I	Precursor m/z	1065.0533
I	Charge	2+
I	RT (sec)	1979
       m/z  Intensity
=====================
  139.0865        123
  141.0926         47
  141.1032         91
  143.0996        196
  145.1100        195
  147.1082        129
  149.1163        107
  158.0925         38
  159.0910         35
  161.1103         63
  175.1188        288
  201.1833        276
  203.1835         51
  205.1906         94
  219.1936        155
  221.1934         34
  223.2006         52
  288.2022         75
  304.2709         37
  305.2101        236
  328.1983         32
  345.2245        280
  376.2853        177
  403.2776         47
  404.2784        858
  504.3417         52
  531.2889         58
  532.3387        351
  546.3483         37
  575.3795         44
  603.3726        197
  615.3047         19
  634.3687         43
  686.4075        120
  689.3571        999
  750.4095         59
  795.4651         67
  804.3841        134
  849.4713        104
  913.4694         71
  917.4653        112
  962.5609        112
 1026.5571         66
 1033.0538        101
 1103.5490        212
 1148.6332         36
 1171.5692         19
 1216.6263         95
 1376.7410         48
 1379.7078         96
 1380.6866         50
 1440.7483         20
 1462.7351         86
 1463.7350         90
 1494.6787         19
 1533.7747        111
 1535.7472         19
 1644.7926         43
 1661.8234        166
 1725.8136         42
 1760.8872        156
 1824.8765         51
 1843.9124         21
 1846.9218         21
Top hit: [iTRAQ8plex]-VQAM[Oxidation]YIWIDGTGEGLR
Probability correct: 80%
Other candidates: [iTRAQ8plex]-VQAM[Oxidation]YIWIDGTGEGIR, probability 15%
Observed mass: 2128.092 Da
Explained peaks (top candidate): 158.0925 -> y(1)-NH3, 159.0910 -> imm W, 175.1188 -> y(1), 288.2022 -> y(2), 305.2101 -> whole tag, 328.1983 -> y(3)-NH3, 345.2245 -> y(3), 376.2853 -> a(1), 404.2784 -> b(1), 504.3417 -> a(2), 531.2889 -> y(5), 532.3387 -> b(2), 575.3795 -> a(3), 603.3726 -> b(3), 615.3047 -> y(6)-NH3, 686.4075 -> b(4)-CH4SO, 689.3571 -> y(7), 750.4095 -> b(4), 804.3841 -> y(8), 849.4713 -> b(5)-CH4SO, 913.4694 -> b(5), 917.4653 -> y(9), 962.5609 -> b(6)-CH4SO, 1026.5571 -> b(6), 1033.0538 -> precursor-CH4SO 2+, 1103.5490 -> y(10), 1148.6332 -> b(7)-CH4SO, 1216.6263 -> y(11), 1376.7410 -> b(9)-CH4SO, 1379.7078 -> y(12), 1440.7483 -> b(9), 1462.7351 -> y(13)-CH4SO, 1463.7350 -> y(13)-CH4SO 13C, 1533.7747 -> y(14)-CH4SO, 1661.8234 -> y(15)-CH4SO, 1725.8136 -> y(15), 1824.8765 -> b(14)-NH3

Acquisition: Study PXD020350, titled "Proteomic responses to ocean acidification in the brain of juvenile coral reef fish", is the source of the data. The sample was obtained from Acanthochromis polyacanthus. Experimental condition: material: whole brain; time: juvenile, 5 weeks old; extract: protein, tryptic peptides, SCX fractionated; mixed channels: control and elevated CO2 (short-term, long-term, inter-generational) for sensitive and tolerant parental phenotypes. Protease used: trypsin. Data acquired on Q Exactive HF.